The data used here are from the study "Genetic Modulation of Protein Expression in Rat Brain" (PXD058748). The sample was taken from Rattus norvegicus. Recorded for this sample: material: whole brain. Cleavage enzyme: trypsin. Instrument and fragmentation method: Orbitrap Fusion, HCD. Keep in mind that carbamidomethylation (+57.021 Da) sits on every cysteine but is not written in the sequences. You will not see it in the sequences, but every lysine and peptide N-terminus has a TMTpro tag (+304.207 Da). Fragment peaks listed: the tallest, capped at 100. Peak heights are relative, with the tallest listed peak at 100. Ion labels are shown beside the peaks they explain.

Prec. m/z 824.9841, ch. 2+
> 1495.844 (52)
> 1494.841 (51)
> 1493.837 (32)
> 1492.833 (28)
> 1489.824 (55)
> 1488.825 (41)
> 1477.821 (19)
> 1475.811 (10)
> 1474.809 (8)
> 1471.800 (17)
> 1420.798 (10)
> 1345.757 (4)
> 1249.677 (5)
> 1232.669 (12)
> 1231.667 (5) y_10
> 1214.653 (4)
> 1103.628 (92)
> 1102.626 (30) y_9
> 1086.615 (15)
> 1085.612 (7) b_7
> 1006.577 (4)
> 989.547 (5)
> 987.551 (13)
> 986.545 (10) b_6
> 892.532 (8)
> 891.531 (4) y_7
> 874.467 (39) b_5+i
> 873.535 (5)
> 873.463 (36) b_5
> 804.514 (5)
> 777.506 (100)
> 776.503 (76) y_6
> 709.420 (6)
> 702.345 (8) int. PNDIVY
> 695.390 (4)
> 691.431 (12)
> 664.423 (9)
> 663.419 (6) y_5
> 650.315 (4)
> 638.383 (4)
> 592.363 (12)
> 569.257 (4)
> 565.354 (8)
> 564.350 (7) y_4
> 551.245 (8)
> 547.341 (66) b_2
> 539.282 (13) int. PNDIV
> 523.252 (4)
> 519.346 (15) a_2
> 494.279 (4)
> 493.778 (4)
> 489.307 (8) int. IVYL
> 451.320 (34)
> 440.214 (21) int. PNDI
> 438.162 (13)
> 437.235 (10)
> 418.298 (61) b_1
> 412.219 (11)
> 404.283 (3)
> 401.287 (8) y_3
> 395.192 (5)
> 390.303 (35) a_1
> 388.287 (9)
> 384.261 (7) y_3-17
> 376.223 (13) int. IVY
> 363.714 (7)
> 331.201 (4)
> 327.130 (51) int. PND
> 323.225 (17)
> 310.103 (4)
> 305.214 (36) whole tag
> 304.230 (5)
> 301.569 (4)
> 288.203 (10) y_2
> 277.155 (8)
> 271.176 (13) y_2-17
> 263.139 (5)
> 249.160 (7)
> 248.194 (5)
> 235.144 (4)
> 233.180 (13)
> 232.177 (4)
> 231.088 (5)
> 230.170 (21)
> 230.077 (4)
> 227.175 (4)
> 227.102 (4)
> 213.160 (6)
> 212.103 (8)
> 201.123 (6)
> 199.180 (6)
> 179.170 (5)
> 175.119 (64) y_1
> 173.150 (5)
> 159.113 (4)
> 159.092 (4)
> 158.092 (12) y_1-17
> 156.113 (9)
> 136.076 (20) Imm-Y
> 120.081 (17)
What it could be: {"LEPNDIVYLIR": "secure"}
Mods: only the fixed ones
Calculated monoisotopic mass: 1647.9520 Da
Backbone bonds with an ion: 9 of 10
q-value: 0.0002
Species: Rattus norvegicus
Order taken from the database: P3-N4